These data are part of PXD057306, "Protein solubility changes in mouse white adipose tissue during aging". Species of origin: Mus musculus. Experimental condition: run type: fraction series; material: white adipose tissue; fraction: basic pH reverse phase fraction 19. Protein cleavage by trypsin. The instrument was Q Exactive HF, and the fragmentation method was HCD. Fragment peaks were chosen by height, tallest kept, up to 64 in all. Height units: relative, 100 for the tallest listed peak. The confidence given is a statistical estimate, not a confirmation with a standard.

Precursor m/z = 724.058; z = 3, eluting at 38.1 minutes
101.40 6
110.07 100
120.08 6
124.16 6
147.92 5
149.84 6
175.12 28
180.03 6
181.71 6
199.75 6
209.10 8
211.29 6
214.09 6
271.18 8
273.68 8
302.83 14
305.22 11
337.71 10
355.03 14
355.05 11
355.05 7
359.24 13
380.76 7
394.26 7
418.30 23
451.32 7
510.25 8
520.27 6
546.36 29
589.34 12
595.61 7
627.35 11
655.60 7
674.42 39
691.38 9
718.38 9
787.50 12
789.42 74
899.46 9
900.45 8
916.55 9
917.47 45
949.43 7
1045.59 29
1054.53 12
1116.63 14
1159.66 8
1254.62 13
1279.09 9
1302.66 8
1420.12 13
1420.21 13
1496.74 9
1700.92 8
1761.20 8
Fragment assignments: y(1) +R 175.12; y(3) +AL 359.24; y(5) +TE 589.34; y(6) +E 718.38; y(7) +A 789.42; y(8) +Q 917.47; y(9) +H 1054.53; y(11) +EA 1254.62; y(13) +LE 1496.74; b(1) +(+304.21)-I 418.30; b(2) +Q 546.36; b(3) +Q 674.42; b(4) +L 787.50; b(5) +E 916.55; b(6) +E 1045.59; b(7) +A 1116.63; b(8)^2 +H 627.35; b(9)^2 +Q 691.38; y(2)-NH3 271.18; y(8)-H2O 899.46; y(8)-NH3 900.45; int(AH) 209.10; immonium H 110.07; tag ion 305.22
Peptide: (+304.21)-IQQLEEAHQAETEALR, confident
Mods: a TMTpro tag on the N-terminus | Chemical formula: C86[13C]7H153N25[15N]2O32 | Calculated monoisotopic mass: 2169.1351 Da | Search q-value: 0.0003 | Species: Mus musculus | Neutral mass: 2169.152 Da | Order taken from the database: T12-E13, A14-L15